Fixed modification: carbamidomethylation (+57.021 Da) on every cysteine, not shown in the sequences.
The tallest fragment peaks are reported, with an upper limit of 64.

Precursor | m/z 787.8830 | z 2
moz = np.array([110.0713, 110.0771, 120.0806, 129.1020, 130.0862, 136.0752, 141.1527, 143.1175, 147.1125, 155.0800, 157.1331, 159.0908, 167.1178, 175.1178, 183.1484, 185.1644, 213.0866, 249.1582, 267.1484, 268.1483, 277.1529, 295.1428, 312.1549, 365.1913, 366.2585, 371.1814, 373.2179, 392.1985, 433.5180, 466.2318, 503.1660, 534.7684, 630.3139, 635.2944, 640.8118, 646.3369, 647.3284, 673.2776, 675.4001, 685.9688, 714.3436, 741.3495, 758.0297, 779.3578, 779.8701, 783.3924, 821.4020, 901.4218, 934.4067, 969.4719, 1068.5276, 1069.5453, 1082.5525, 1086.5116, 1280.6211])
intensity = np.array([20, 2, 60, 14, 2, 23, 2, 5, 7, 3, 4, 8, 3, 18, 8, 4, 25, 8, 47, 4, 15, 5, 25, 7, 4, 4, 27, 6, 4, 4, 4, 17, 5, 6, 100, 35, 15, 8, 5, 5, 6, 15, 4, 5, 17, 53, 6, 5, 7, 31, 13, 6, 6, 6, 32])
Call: FFPDVWHCLPTR
Chance of being right: 99%
Modified residues: only the fixed ones | Chemical formula: C75H103N19O17S | Intensity explained: 69% | Cleavages seen: 9 of 11 | Protein match: Cell division cycle and apoptosis regulator protein 1 (CCAR1, Q8IX12) | Protein positions: 572-583 | Measured neutral mass: 1573.751 Da | Residues the ladder does not order: C8-L9, P10-T11
Fragment annotation:
y(1) +R	175.1178
y(3) +PT	373.2179
y(5) +CL	646.3369
y(6) +H	783.3924
y(7) +W	969.4719
y(8) +V	1068.5276
y(8)^2	534.7684
y(10) +PD	1280.6211
y(10)^2	640.8118
y(11)^2 +F	714.3436
b(2) +FF	295.1428
b(3) +P	392.1985
a(2)	267.1484
precursor-NH3^2	779.3578
internal PD	213.0866
internal PDV	312.1549
internal PDVWH	635.2944
H immonium	110.0713
F immonium	120.0806
W immonium	159.0908

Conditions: Sampled organism(s): Homo sapiens. Sample conditions: strain: K562; treatment: none (nuclear proteome); extract: nuclear extract, FASP digest; method: label-free, SAX fractionation; fraction: SAX pH 4. Fragmentation technique: HCD.